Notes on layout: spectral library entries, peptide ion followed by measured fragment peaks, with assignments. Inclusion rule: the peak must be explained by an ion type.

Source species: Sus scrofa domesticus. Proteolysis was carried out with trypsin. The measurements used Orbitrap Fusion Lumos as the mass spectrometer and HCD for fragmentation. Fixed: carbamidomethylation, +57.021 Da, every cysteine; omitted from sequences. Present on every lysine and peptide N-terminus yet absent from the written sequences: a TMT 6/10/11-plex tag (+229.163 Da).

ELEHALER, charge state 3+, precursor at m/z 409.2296
x 110.071 y 0.972 label imm(H)
x 158.092 y 0.088 label y1-NH3
x 175.119 y 0.424 label y1
x 209.103 y 0.091 label int(HA)
x 230.170 y 0.912 label whole tag
x 267.108 y 0.054 label int(EH)
x 287.134 y 0.110 label y2-NH3
x 331.217 y 0.276 label a1
x 359.212 y 1.000 label b1
x 369.703 y 0.058 label b4^2
x 417.245 y 0.171 label y3
x 444.302 y 0.265 label a2
x 472.297 y 0.650 label b2
x 488.282 y 0.409 label y4
x 573.344 y 0.212 label a3
x 601.339 y 0.404 label b3
x 625.340 y 0.059 label y5
Match probability: 0.99

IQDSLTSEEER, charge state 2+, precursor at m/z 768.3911
x 158.092 y 0.125 label y1-NH3
x 171.076 y 0.054 label int(TS-H2O)
x 175.119 y 0.398 label y1
x 189.087 y 0.045 label int(TS)
x 230.170 y 1.000 label whole tag
x 241.082 y 0.055 label int(EE-H2O)
x 244.093 y 0.053 label int(QD)
x 259.092 y 0.044 label int(EE)
x 287.135 y 0.076 label y2-NH3
x 304.161 y 0.273 label y2
x 315.259 y 0.217 label a1
x 331.125 y 0.062 label int(QDS)
x 343.254 y 0.176 label b1
x 433.204 y 0.109 label y3
x 471.313 y 0.094 label b2
x 586.340 y 0.346 label b3
x 649.279 y 0.050 label y5
x 655.361 y 0.046 label b4-H2O
x 673.371 y 0.222 label b4
x 750.325 y 0.068 label y6
x 758.460 y 0.076 label a5
x 786.455 y 0.120 label b5
x 887.503 y 0.067 label b6
x 950.440 y 0.324 label y8
x 1065.466 y 0.052 label y9
x 1193.525 y 0.062 label y10
Match probability: 0.99

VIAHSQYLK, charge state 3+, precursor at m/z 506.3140
x 110.071 y 0.555 label imm(H)
x 136.076 y 0.084 label imm(Y)
x 216.098 y 0.067 label int(SQ)
x 230.170 y 1.000 label whole tag
x 301.244 y 0.160 label a1
x 325.713 y 0.132 label b4^2
x 329.239 y 0.345 label b1
x 360.224 y 0.090 label b5-H2O^2
x 369.229 y 0.057 label b5^2
x 376.276 y 0.671 label y1
x 442.323 y 0.477 label b2
x 485.365 y 0.085 label a3
x 489.360 y 0.286 label y2
x 513.360 y 0.800 label b3
x 652.424 y 0.175 label y3
x 867.514 y 0.059 label y5
Match probability: 0.99